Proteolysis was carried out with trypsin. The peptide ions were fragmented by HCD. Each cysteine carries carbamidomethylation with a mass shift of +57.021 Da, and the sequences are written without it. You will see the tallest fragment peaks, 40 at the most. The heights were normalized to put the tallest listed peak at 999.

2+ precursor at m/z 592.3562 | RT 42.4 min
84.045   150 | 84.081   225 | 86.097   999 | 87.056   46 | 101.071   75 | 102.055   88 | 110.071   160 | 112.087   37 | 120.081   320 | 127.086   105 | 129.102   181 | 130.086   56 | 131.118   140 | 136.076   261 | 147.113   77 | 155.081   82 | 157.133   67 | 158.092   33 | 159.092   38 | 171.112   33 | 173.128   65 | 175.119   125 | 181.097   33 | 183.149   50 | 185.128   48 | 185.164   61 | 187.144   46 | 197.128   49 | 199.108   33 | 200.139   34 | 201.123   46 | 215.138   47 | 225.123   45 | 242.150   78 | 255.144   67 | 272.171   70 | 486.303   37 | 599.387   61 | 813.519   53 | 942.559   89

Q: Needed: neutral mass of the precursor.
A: Multiplying (m/z − 1.00728) by 2 gives a neutral mass of 1182.698 Da.

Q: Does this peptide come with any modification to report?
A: No.

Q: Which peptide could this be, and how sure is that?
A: LQETILTIPR
Estimated confidence: 99%

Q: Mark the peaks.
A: 175.119 [y1], 272.171 [y2], 486.303 [y4], 599.387 [y5], 813.519 [y7], 942.559 [y8], 242.150 [b2], 158.092 [y1-NH3], 255.144 [y2-NH3], 225.123 [b2-NH3], 84.045 [imm. E-H2O], 86.097 [imm. L/I], 101.071 [imm. Q], 102.055 [imm. E], 112.087 [imm. R-NH3]